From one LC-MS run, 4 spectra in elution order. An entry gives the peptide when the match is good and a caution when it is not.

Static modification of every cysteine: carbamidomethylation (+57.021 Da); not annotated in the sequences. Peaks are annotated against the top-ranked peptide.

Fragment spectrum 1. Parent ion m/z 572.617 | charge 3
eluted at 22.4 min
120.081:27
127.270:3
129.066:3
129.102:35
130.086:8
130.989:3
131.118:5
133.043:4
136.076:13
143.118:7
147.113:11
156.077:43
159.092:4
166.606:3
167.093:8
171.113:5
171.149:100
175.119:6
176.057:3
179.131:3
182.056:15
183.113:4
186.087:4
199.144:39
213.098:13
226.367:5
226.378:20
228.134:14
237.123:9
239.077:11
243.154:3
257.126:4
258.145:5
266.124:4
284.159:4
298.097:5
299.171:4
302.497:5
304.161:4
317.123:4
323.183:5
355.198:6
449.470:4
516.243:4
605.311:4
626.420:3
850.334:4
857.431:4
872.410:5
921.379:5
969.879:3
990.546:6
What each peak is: no ion series assigned
Top hit: none found

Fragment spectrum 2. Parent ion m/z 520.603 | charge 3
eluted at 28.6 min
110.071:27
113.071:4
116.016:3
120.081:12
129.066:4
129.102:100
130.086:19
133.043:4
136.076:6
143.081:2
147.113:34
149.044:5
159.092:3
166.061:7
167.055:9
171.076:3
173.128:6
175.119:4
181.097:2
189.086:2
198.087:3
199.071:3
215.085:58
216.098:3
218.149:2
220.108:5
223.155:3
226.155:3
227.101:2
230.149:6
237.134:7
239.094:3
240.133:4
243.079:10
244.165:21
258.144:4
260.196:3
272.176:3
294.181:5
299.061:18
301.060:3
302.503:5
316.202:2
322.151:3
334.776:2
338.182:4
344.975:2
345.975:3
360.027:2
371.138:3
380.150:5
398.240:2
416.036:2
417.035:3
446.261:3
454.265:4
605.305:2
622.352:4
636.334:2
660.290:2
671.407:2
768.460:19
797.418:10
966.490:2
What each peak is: no ion series assigned
Top hit: unknown

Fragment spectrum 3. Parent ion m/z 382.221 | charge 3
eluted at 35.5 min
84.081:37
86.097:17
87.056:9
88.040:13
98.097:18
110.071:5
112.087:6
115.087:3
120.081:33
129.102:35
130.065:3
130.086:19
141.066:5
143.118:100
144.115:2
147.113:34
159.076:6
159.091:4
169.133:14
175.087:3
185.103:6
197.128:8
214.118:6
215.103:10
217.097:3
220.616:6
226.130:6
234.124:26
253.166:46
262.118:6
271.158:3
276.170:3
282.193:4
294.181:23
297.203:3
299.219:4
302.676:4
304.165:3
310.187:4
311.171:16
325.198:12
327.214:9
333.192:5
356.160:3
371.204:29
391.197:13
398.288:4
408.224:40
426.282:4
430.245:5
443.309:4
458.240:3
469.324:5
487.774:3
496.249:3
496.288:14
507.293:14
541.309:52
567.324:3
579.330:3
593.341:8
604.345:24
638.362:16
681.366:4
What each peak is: [(147.113, "y1 +K"), (541.309, "y4 +KHE"), (271.158, "y4^2+"), (604.345, "b5"), (302.676, "b5^2+"), (129.102, "y1-18"), (130.086, "y1-17"), (458.240, "b4-18"), (84.081, "imm K-17"), (86.097, "imm L/I"), (87.056, "imm N"), (110.071, "imm H"), (120.081, "imm F")]
Top hit: TNFLKKHEK
Probability: 35%
Could also be: none found

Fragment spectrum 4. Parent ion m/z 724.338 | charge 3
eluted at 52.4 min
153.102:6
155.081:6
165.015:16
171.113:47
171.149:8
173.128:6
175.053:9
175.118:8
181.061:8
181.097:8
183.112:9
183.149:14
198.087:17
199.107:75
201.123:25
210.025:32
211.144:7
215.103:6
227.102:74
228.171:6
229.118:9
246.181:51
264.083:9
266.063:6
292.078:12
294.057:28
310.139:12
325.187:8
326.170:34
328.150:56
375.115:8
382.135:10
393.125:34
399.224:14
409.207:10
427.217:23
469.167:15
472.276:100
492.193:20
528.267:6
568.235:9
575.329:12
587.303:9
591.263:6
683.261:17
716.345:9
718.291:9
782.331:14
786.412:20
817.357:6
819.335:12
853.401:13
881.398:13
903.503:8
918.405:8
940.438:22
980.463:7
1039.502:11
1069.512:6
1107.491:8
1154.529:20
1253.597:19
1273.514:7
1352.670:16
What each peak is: no ion series assigned
Top hit: unassigned

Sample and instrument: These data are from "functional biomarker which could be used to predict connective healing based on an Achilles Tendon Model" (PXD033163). Organism: Homo sapiens. Recorded for this sample: material: Achilles tendon biopsy; clinical group: acute Achilles tendon rupture; method: C18 nanoLC, Q Exactive HF, data-dependent HCD. Digestion: trypsin. Fragmentation type: HCD.